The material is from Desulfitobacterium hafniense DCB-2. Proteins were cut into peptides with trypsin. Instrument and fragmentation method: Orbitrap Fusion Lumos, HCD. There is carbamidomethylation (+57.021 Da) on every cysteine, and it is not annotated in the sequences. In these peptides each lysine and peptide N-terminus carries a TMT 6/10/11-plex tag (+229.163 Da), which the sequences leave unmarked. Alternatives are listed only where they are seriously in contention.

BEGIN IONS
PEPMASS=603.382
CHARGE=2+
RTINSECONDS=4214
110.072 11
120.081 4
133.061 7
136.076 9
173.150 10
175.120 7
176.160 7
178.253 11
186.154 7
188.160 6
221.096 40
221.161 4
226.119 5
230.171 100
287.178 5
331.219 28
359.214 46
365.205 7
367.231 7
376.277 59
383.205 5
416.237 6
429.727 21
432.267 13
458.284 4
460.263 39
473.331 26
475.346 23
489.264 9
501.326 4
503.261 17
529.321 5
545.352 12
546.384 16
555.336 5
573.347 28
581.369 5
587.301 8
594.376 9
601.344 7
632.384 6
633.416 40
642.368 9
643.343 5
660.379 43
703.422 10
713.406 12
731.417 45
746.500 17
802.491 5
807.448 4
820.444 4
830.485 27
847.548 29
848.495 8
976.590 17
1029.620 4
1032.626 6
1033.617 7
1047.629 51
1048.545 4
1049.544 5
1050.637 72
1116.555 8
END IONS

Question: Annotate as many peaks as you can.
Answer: {"230.171": "whole tag", "376.277": "y1", "359.214": "b1", "731.417": "b5", "660.379": "b4", "633.416": "y4", "460.263": "b2", "847.548": "y6", "331.219": "a1", "573.347": "b3", "830.485": "b6", "475.346": "y2", "746.500": "y5", "546.384": "y3", "432.267": "a2", "545.352": "a3", "713.406": "b5-H2O", "703.422": "a5", "594.376": "prec-H2O²⁺", "642.368": "b4-H2O", "632.384": "a4", "555.336": "b3-H2O", "802.491": "a6"}

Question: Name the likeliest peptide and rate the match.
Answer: ETLSAVK
Estimated probability: 99%
Close rivals: nothing close